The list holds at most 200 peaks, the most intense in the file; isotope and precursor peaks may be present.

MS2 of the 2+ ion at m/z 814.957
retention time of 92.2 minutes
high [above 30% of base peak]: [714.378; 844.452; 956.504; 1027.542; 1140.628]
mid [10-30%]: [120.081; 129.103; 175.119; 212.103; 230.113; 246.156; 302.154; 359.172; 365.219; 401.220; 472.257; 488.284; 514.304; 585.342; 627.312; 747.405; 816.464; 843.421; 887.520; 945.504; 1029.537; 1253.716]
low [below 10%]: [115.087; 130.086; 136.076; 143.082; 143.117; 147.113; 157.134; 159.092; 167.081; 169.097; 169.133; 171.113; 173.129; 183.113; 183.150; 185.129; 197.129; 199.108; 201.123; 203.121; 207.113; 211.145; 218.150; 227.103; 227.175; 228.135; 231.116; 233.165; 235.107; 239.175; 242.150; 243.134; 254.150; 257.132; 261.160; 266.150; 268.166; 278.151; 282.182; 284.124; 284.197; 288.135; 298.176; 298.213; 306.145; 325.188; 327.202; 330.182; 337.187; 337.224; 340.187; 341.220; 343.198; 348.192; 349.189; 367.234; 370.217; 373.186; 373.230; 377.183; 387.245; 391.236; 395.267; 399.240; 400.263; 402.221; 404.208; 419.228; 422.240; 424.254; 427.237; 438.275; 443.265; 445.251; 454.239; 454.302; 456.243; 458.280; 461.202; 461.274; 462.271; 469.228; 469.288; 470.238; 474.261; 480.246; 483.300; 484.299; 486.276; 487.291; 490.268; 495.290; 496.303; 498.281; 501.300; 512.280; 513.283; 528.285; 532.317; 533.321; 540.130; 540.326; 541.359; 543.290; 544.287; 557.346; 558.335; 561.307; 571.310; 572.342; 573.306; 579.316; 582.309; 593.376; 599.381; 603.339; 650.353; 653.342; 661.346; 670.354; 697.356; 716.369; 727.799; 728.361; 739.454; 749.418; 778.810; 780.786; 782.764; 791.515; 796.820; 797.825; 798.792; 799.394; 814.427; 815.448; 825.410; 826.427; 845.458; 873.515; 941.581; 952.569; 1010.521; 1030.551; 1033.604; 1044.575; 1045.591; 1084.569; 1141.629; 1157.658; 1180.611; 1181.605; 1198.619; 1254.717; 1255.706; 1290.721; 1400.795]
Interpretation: GLMVALVTPPAVFDAK
Posterior probability: 0.95
Lower-ranked matches: -
Mods: none; Elemental formula: C76H125N17O20S; Monoisotopic mass: 1627.9008 Da; Share of listed intensity explained: 40%; Bonds covered: 13 of 15; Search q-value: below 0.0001; Organism: Ovis aries; Measured neutral mass: 1627.899 Da; Order not shown by the fragments: G1-L2, F13-D14
Explained peaks:
y1	147.11
y2	218.15
y4	480.25
y5	579.32
y6	650.35
y7	747.41
y8	844.45
y9	945.50
y10	1044.58
y11	1157.66
b2	171.11
b3	302.15
b4	401.22
b5	472.26
b6	585.34
y1-H2O	129.10
y1-NH3	130.09
y2-NH3	201.12
y5-H2O	561.31
y10-NH3	1027.54
y11-NH3	1140.63
a2	143.12
a4	373.23
a6	557.35
PPA internal	266.15
PAV internal	268.17
VAL internal	284.20
VTP internal	298.18
PPAV internal	365.22
PPAVFD internal	627.31
Imm-F	120.08
b4 13C	402.22
y8 13C	845.46
y11-NH3 13C	1141.63

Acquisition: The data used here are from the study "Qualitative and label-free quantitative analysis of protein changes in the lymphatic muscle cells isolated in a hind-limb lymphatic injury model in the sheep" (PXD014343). Species sampled: Ovis aries. Conditions of this sample: material: primary lymphatic muscle cells (cultured); medium: DMEM high glucose with 10% fetal bovine serum; pooling: cells pooled from three sheep by leg of origin. Enzymatic digestion was performed using trypsin. Acquisition was done on Q Exactive.